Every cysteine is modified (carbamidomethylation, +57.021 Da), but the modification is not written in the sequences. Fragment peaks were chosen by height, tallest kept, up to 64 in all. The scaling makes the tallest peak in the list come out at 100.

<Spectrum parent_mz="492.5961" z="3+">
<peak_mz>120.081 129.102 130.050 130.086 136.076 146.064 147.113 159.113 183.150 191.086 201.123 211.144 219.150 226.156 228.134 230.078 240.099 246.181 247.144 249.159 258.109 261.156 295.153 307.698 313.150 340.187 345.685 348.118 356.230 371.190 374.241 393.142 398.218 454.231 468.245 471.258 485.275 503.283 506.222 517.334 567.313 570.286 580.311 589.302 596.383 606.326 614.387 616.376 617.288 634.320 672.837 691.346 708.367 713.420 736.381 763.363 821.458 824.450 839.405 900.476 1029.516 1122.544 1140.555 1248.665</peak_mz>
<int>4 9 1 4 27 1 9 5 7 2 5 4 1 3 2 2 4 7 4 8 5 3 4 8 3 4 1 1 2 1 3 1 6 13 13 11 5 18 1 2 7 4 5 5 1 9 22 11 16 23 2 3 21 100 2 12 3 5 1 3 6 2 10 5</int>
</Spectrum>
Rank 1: KLDNYEPIEQVK - confident, 99%
Modifications: none
Elemental formula: C66H106N16O22
Theoretical neutral mass: 1474.7668 Da
Mass error: -0.2 ppm
Intensity explained: 66%
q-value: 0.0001
Taxon: Trichoplusia ni
Peaks accounted for: 713.420 -> y(6), 136.076 -> immonium Y, 634.320 -> b(5), 503.283 -> y(4), 617.288 -> b(5)-NH3, 454.231 -> b(4)-NH3, 468.245 -> int(PIEQ), 763.363 -> b(6), 471.258 -> b(4), 129.102 -> y(1)-H2O, 147.113 -> y(1), 606.326 -> a(5), 183.150 -> int(PI-CO), 246.181 -> y(2), 567.313 -> int(PIEQV), 258.109 -> int(EQ), 485.275 -> y(4)-H2O, 824.450 -> y(7)-H2O, 340.187 -> b(3)-NH3, 130.086 -> y(1)-NH3, 240.099 -> int(EQ-H2O), 211.144 -> int(PI), 374.241 -> y(3), 230.078 -> int(DN), 228.134 -> int(QV), 356.230 -> y(3)-H2O, 371.190 -> int(IEQ), 393.142 -> int(DNY), 506.222 -> int(LDNY)

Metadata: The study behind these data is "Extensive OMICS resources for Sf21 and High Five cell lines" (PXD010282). Organisms in this study: Spodoptera frugiperda and Trichoplusia ni. The sample: strain: High Five; material: cells; extract: tryptic peptides, high pH reversed-phase prefractionated; method: MaxQuant Andromeda peak list, HCD FTMS. Protease used: trypsin. Fragments with a clear isotope pattern were recalculated as singly charged ions.